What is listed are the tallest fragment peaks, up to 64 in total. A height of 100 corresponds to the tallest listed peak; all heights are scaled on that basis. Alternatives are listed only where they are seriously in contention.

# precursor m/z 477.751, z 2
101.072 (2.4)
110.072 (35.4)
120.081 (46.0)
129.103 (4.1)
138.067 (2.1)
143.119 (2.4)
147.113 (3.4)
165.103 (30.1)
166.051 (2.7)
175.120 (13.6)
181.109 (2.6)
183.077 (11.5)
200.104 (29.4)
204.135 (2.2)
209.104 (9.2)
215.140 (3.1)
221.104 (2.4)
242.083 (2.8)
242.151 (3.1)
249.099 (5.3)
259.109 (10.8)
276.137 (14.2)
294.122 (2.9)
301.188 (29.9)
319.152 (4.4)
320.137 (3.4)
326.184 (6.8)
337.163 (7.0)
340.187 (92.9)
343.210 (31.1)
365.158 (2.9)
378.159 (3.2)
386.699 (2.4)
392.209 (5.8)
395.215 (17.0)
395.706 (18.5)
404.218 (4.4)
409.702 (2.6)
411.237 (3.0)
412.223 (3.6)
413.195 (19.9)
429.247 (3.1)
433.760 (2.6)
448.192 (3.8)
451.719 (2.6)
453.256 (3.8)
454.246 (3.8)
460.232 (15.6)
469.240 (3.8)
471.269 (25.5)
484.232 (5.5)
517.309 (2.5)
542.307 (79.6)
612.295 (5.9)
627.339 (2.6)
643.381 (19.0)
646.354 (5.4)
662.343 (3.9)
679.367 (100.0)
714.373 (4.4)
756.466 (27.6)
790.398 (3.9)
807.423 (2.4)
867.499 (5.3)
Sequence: FQHAQPAR
Chance of being right: 99%
PTMs: none
Monoisotopic mass: 953.4831 Da
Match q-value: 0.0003
Observed mass: 953.487 Da
Termini: one end was not made by the enzyme
Assigned peaks: immonium Q 101.07 | immonium H 110.07 | immonium F 120.08 | y1 175.12 | HA-CO internal 181.11 | AQ internal 200.10 | HA internal 209.10 | b2-NH3 259.11 | b2 276.14 | y3-NH3 326.18 | QHA internal 337.16 | y6²⁺ 340.19 | y3 343.21 | y7-NH3²⁺ 395.71 | y7²⁺ 404.22 | b3 413.20 | y4-H2O 453.26 | y4-NH3 454.25 | parent-NH3²⁺ 469.24 | y4 471.27 | b4 484.23 | y5 542.31 | b5 612.30 | y6-NH3 662.34 | y6 679.37 | y7-NH3 790.40 | y7 807.42

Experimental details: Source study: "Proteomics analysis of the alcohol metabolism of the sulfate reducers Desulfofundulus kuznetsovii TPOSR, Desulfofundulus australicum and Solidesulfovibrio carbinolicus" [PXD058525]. The sample: material: cells; genotype: wild type; treatment: electron donor: methanol; dose: 20 mM; medium: sulfate basal medium with cobalt and vitamin B12; time: mid-exponential phase. Proteolysis was carried out with trypsin. Instrument: Orbitrap Exploris 480, HCD.